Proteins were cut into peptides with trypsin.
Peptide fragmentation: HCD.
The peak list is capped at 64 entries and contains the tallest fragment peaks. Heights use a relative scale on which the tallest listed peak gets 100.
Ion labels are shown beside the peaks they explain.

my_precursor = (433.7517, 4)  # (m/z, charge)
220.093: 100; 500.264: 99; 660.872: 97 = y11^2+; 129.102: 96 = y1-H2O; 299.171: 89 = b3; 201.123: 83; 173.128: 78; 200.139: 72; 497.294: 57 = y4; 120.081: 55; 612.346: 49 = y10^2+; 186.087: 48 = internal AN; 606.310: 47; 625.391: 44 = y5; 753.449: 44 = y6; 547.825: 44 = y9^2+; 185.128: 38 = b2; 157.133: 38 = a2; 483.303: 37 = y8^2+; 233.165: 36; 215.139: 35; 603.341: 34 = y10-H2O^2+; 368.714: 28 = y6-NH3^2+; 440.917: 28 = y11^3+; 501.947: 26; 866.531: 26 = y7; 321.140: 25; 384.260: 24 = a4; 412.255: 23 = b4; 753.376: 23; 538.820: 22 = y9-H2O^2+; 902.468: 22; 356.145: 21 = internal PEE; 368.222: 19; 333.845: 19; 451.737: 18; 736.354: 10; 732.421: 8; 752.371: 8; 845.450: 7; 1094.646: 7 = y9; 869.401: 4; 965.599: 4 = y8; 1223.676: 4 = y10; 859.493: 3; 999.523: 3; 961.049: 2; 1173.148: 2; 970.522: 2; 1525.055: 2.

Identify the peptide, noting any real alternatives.
LANLPEEVIQKGHRK (prob. 99%)